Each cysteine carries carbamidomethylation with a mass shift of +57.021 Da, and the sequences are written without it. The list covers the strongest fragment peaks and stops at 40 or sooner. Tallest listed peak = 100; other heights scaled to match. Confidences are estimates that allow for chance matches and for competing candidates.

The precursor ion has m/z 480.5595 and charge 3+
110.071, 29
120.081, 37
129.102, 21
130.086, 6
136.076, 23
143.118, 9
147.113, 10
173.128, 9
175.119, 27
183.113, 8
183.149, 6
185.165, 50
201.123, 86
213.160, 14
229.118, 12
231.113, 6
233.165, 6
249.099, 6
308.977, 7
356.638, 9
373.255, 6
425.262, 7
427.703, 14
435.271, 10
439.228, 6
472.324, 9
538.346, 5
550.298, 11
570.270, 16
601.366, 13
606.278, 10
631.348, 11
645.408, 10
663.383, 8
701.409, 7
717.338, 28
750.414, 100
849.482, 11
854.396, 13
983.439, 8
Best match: DLDIEHFMTYR (prob. 99%)
Error: +1.1 ppm
Intensity explained: 45%
Bond coverage: 7 of 10
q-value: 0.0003
Precursor neutral mass: 1438.657 Da
Stretches of unproven order: D1-L2, D3-I4, T9-Y10
Explained peaks: 110.071 immonium H, 120.081 immonium F, 136.076 immonium Y, 175.119 y1, 201.123 a2, 229.118 b2, 427.703 y6++, 439.228 y3, 570.270 y4, 606.278 y9++, 717.338 y5, 854.396 y6, 983.439 y7

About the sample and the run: Protein cleavage by trypsin. The fragmentation method was HCD, and the measurements were made on Orbitrap Exploris 480.